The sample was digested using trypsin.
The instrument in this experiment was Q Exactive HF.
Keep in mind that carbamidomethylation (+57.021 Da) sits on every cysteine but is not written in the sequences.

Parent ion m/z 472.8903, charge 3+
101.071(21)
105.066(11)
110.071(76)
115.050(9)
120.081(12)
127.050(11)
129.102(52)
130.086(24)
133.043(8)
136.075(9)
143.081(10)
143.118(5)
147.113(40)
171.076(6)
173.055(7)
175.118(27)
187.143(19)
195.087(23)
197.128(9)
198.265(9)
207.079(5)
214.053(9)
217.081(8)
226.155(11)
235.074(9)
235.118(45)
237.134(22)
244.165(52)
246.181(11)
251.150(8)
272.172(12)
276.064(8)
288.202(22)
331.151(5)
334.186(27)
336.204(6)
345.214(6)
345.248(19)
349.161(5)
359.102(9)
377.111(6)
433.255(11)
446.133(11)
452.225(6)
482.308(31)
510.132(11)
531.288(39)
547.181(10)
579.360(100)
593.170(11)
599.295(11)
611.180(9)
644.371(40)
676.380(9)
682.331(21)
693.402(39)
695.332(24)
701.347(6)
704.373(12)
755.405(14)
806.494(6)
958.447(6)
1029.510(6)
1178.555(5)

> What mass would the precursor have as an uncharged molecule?
Neutral mass: 1415.649 Da; formula: (m/z − 1.00728) × 3.

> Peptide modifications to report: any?
Yes. To be listed: oxidation on M1.

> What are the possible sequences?
M(+15.99)SCDTINPHVVK (99%)

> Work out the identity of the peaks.
110.071 is imm. H, 129.102 is y1-H2O, 130.086 is y1-NH3, 133.043 is imm. C(cam), 147.113 is y1, 171.076 is b2-CH4SO, 207.079 is a2, 235.074 is b2, 246.181 is y2, 334.186 is int. PHV, 336.204 is int. HVV, 345.248 is y3, 349.161 is int. NPH, 359.102 is int. CDT-H2O, 377.111 is int. CDT, 433.255 is int. PHVV, 446.133 is b4-CH4SO, 482.308 is y4, 510.132 is b4, 547.181 is b5-CH4SO, 579.360 is y5, 593.170 is b5-H2O, 611.180 is b5, 676.380 is y6-NH3, 693.402 is y6, 806.494 is y7

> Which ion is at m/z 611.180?
Peak m/z 611.180 -> b5: the first 5 residues (MSCDT), charge 1+.